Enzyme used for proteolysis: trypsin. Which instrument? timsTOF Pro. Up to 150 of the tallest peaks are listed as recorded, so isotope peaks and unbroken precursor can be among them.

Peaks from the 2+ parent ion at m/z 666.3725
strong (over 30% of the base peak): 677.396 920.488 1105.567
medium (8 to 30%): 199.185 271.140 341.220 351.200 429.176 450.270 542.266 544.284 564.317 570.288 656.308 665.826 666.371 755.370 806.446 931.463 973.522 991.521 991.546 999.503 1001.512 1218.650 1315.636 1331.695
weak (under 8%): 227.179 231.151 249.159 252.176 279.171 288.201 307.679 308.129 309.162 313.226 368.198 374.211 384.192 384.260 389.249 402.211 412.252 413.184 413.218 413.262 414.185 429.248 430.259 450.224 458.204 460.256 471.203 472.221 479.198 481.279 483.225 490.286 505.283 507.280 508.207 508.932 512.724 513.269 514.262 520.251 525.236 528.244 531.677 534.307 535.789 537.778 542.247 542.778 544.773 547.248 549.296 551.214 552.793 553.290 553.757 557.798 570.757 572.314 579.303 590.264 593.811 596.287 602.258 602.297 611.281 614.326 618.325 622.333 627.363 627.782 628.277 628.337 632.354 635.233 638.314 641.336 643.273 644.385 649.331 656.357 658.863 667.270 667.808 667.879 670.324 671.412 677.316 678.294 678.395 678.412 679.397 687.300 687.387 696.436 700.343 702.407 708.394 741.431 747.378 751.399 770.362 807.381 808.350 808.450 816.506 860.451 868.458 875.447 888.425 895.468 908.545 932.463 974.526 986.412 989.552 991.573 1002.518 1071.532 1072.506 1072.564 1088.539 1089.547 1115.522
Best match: LINANEINVGFK - 99%
Modified residues: none; Molecular formula: C60H98N16O18; Calculated monoisotopic mass: 1330.7245 Da; Error: +4.5 ppm; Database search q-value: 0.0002; Neutral mass: 1330.730 Da
Peak identities:
1105.567,y10
920.488,y8
677.396,y6
991.521,y9
564.317,y5
341.220,b3
351.200,y3
1218.650,y11
544.284,y10-H2O++
806.446,y7
271.140,int. NVG
666.371,prec++
450.270,y4
973.522,y9-H2O
429.176,int. NANE
544.773,y10-NH3++
974.526,y9-H2O M+1
413.218,int. INAN
553.290,y10++
638.314,b6-NH3
1089.547,y10-NH3 M+1
1088.539,y10-NH3
227.179,b2
678.395,y6 M+1
751.399,b7-NH3
384.260,a4
313.226,a3
412.252,b4